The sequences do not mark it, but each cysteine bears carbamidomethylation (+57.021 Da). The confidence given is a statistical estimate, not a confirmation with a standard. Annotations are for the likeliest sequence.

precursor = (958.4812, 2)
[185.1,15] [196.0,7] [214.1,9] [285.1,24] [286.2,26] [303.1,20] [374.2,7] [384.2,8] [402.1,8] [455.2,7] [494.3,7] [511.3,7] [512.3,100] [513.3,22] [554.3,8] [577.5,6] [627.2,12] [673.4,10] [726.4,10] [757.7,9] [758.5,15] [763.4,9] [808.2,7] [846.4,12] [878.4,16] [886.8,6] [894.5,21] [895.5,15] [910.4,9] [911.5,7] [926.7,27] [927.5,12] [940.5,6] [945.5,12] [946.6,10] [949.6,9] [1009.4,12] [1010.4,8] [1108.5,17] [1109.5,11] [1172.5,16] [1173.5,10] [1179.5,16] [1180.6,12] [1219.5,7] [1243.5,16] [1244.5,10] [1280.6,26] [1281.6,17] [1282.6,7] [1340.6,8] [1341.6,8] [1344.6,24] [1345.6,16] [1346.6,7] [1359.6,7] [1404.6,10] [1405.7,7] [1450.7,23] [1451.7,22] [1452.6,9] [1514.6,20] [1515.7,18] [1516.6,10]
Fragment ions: {"185.1": "y1", "214.1": "b3-H2O", "285.1": "b4-H2O", "286.2": "y2", "303.1": "b4", "374.2": "a5", "384.2": "b5-H2O", "402.1": "b5", "494.3": "y4-H2O", "512.3": "y4", "513.3": "y4 M+1", "554.3": "b7-H2O", "627.2": "y5", "673.4": "b8", "726.4": "b9-H2O", "763.4": "y6", "910.4": "y7", "911.5": "y7 M+1", "949.6": "precursor-H2O^2", "1009.4": "y8", "1010.4": "y8 M+1", "1172.5": "y9", "1173.5": "y9 M+1", "1243.5": "y10", "1244.5": "y10 M+1", "1344.6": "y11", "1345.6": "y11 M+1", "1404.6": "b14", "1405.7": "b14 M+1", "1514.6": "y13", "1515.7": "y13 M+1"}
Candidate peptides:
- GSSAVGLTAYVM[+15.9949]K[+8.0142]DPETR[+10.0083] (confidence 0.99)
Modifications: oxidation on M12, a heavy SILAC label on K13 and a heavy SILAC label on R18
Precursor error: +0.1 ppm
Share of listed intensity explained: 55%
Protein: DNA replication licensing factor MCM4 (MCM4, P33991)
Species: Homo sapiens
Residues whose order the peaks leave open: G1-A4, G6-L7, P15-E16

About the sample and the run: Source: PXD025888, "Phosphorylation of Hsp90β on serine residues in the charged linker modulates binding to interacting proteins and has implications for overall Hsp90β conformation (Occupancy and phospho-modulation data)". Species: Homo sapiens. Spectra were acquired on Orbitrap Fusion. Fragment masses are of low resolution, good to about 0.5 m/z.